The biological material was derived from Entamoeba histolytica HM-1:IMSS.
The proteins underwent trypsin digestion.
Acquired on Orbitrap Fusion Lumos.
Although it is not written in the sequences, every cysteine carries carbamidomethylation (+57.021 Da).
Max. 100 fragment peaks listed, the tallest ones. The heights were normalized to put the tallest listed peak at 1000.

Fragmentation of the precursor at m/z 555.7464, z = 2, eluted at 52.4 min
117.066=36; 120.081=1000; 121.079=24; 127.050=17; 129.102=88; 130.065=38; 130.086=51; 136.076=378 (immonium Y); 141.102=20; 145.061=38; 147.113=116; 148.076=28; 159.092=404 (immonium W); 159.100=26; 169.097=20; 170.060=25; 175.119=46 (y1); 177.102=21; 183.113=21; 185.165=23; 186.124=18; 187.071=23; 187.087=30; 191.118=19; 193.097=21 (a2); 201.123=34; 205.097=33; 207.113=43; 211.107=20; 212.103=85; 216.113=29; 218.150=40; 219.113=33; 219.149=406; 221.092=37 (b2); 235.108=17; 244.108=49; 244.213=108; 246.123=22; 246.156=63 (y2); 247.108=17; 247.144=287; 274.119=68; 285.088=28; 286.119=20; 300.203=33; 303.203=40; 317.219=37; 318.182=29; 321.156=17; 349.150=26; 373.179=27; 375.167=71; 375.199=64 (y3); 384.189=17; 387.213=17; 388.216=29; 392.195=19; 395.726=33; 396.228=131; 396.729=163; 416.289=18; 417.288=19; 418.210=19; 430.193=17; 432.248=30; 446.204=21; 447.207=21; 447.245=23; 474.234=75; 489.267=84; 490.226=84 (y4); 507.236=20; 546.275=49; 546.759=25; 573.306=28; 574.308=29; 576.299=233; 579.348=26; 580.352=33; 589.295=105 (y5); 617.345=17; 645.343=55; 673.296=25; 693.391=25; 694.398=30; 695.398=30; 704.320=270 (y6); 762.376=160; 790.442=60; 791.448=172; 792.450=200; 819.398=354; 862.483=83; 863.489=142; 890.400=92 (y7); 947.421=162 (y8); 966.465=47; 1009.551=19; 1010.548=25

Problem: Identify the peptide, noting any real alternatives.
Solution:
  YGWDVDEAR (99%)
Likely co-fragmented peptide: VFAPNYVVAK, 2+, precursor 554.31. Ions: y1 (147.113), y2 (218.150), b2 (247.144), y3 (317.219), b3 (318.182), y4 (416.289), y5 (579.348), y6 (693.391), y7 (790.442)